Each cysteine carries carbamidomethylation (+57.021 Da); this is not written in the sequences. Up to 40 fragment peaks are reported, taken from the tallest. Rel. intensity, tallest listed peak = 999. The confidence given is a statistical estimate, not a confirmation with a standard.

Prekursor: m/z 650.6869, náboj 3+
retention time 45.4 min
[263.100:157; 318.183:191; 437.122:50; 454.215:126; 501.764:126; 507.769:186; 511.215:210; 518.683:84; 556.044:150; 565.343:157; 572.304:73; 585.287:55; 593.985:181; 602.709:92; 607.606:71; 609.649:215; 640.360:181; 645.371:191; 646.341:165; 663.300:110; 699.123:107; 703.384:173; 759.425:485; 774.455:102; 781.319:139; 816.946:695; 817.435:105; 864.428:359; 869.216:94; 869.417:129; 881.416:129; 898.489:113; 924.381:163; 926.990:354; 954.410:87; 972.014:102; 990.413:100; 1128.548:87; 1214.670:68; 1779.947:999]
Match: VAFDIDYRPVLWGLTGK (very likely, 90%)
Monoisotopic mass: 1949.0411 Da
Precursor error: -1.1 ppm
Bond coverage: 5 of 16
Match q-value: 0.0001
Taxon: Caulobacter vibrioides
Order not shown by the fragments: V1-A2, I5-D6, Y7-V10, L11-K17
Annotated peaks: y7 774.455; y11++ 645.371; y13++ 759.425; y14++ 816.946; y15 1779.947; y15+++ 593.985; b3 318.183

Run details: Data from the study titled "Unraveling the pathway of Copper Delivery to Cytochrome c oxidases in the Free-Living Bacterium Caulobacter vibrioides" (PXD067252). The sample comes from Caulobacter vibrioides NA1000. The sample: strain: NA1000; material: whole cells. enzyme=trypsin. Acquired on timsTOF Pro.